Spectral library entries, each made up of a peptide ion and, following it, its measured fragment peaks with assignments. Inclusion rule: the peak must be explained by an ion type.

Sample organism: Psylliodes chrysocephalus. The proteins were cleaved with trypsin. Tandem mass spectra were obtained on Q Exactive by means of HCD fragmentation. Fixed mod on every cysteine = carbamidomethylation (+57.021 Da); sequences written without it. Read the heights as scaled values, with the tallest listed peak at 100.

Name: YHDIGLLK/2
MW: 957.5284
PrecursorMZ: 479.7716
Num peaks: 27
84.081 19 Imm-K-NH3
86.097 72 Imm-L/I
88.040 10 Imm-D
110.071 36 Imm-H
129.102 44 y1-H2O
130.086 28 y1-NH3
136.076 24 Imm-Y
147.113 58 y1
199.179 9 internal-LL-CO
227.175 3 internal-LL
253.092 7 internal-HD
260.196 21 y2
273.134 15 a2
284.197 2 internal-IGL
286.138 7 internal-DIG
301.129 48 b2
398.239 100 y7²⁺
399.224 8 internal-DIGL
416.152 10 b3
430.295 5 y4
471.260 3 p-NH3²⁺
543.384 7 y5
586.258 9 b5
658.414 33 y6
671.349 5 a6
699.344 18 b6
795.472 3 y7
How sure: firm

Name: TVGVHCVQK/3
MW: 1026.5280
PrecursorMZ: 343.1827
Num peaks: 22
72.081 19 Imm-V
74.061 19 y1²⁺
84.045 17 Imm-Q-NH3
84.081 31 Imm-K-NH3
101.071 15 Imm-Q
110.071 19 Imm-H
129.102 55 y1-H2O
130.087 8 y1-NH3
147.113 17 y1
157.097 4 internal-VG
173.128 100 a2
183.114 5 b2-H2O
201.122 7 b2
240.133 5 b3-H2O
258.143 6 b3
298.097 4 internal-HC
336.167 46 y5²⁺
385.704 4 y6²⁺
414.212 45 y7²⁺
463.744 14 y8²⁺
534.269 4 y4
671.324 8 y5
How sure: firm